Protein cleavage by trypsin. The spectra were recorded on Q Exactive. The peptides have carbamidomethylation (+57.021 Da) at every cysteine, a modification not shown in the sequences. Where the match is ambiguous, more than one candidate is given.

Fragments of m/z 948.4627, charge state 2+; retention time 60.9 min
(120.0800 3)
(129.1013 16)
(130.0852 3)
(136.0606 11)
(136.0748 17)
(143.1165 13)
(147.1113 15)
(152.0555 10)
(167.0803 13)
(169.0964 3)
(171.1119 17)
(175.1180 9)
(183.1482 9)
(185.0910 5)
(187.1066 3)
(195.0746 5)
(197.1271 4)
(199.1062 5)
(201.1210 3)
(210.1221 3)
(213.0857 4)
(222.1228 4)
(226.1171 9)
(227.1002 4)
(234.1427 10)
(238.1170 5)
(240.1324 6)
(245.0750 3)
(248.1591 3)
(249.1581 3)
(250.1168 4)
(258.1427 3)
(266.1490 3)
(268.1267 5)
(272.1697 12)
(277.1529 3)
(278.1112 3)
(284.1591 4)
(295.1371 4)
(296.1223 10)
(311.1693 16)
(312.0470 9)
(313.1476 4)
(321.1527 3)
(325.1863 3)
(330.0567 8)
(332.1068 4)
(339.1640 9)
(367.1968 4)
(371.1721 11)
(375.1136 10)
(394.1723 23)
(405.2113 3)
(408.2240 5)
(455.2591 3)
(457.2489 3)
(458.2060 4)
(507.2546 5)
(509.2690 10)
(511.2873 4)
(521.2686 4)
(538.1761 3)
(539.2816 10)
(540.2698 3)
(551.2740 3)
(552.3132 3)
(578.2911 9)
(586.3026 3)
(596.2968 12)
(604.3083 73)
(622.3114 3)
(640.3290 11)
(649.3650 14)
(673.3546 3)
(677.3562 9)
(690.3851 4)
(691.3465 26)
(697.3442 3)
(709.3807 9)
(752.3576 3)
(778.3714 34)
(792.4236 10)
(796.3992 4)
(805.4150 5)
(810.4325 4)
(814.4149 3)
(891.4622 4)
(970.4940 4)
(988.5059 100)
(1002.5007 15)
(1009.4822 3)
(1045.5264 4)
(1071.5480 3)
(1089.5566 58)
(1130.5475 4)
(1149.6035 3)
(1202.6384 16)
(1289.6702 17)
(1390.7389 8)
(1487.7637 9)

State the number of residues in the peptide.
Number of residues: 18.

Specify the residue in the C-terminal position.
Lysine (K)

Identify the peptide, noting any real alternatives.
GLAS[+79.9663]PTSITPISSPLCSK [99%]

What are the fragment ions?
mz,ion
129.1013,y1-H2O
130.0852,y1-NH3
143.1165,a2
147.1113,y1
167.0803,SP-H2O internal
171.1119,b2
185.0910,SP internal
199.1062,PT internal
201.1210,SI internal
234.1427,y2
311.1693,b4-H3PO4
371.1721,PLC internal
394.1723,y3
408.2240,b5-H3PO4
458.2060,SPLC internal
507.2546,y4
509.2690,b6-H3PO4
586.3026,y5-H2O
596.2968,b7-H3PO4
604.3083,y5
691.3465,y6
709.3807,b8-H3PO4
778.3714,y7
810.4325,b9-H3PO4
814.4149,y16-H3PO4^2+
891.4622,y8
970.4940,y9-H2O
988.5059,y9
1071.5480,y10-H2O
1089.5566,y10
1202.6384,y11
1289.6702,y12
1487.7637,y14